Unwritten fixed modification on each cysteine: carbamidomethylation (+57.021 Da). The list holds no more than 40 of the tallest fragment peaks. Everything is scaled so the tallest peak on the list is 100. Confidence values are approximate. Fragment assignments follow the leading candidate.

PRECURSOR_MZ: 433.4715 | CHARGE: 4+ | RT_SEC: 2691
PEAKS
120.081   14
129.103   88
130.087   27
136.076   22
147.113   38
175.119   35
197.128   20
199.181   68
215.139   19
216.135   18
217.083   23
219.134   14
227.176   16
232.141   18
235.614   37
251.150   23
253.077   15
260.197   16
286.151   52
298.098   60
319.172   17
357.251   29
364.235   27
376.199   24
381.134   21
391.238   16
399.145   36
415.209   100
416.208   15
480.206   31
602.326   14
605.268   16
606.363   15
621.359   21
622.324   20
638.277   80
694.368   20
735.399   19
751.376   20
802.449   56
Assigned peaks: y1 +K at 147.113, y2 +L at 260.197, y3 +M at 391.238, y7 at 802.449, b2 +CH at 298.098, b3 +T at 399.145, y1-H2O at 129.103, y1-NH3 at 130.087, b3-H2O at 381.134, b4-H2O at 480.206, b11-H2O(2+) at 605.268
Match: CHTVESSKPNSLMLK
Conf.: probable, 90%
Precursor mass error: +4.5 ppm
Intensity explained: 33%
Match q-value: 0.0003
Organism: Mus musculus
Observed mass: 1729.857 Da
Residues the ladder does not order: C1-H2, V4-K8, P9-L12

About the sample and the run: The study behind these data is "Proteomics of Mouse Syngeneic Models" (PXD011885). Sample: Mus musculus. Recorded for this sample: strain: EL4; tumor type: T cell lymphoma; extract: membrane-enriched fraction. Enzyme used for proteolysis: trypsin. Instrument = Q Exactive; fragmentation = HCD.